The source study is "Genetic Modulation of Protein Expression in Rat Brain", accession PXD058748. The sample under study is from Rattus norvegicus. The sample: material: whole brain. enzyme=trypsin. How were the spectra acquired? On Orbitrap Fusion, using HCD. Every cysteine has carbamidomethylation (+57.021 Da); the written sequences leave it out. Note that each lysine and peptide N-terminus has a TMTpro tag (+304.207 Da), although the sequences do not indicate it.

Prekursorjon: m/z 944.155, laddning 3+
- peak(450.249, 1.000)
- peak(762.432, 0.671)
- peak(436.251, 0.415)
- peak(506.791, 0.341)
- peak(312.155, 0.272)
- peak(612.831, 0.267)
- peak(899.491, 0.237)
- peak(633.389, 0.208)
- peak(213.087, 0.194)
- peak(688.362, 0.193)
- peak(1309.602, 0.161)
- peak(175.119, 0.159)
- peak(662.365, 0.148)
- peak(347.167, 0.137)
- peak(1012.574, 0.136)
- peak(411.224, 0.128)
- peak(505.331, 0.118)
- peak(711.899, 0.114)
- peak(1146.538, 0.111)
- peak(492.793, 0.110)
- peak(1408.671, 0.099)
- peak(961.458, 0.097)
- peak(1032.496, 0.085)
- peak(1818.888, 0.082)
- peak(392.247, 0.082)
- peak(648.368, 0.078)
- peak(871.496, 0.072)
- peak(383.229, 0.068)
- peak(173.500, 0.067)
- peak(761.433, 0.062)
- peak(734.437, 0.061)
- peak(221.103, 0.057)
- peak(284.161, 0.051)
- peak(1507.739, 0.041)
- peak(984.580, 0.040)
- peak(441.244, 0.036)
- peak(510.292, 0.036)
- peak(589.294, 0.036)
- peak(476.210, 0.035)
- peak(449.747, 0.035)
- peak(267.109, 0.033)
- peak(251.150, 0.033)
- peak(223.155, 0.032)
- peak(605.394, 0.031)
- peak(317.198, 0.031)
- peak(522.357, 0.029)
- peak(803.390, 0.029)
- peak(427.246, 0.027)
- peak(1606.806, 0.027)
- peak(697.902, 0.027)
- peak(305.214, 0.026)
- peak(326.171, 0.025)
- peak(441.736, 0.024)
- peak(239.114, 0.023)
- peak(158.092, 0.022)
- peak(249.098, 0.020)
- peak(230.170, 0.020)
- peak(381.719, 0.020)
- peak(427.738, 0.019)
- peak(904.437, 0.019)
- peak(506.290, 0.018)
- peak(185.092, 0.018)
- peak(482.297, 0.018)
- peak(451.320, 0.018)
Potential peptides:
1) SLQEHLPDVVVYNAGTDVLEGDR (almost certain, 99%)
Formula: C117[13C]7H197N31[15N]2O42 | Theoretical neutral mass: 2829.4469 Da | Share of listed intensity explained: 84% | Cleavages seen: 20 of 22 | Stretches of unproven order: P7-D8, G21-D22
Identified fragments:
158.09,y1-NH3
175.12,y1
185.09,internal-PD-CO
213.09,internal-PD
223.16,internal-HL-CO
239.11,internal-EH-CO
249.10,internal-EH-H2O
251.15,internal-HL
267.11,internal-EH
305.21,intact tag
312.16,internal-PDV
326.17,internal-LPD
347.17,y3
392.25,b1
411.22,internal-PDVV
441.24,b5-H2O++
441.74,b5-NH3++
450.25,b5++
476.21,y4
505.33,b2
506.79,b6++
510.29,internal-PDVVV
589.29,y5
605.39,a3
612.83,b8++
633.39,b3
662.37,b9++
688.36,y6
711.90,b10++
734.44,a4
761.43,b11++
762.43,b4
803.39,y7
871.50,a5
899.49,b5
904.44,y8
961.46,y9
984.58,a6
1012.57,b6
1032.50,y10
1146.54,y11
1309.60,y12
1408.67,y13
1507.74,y14
1606.81,y15
1818.89,y17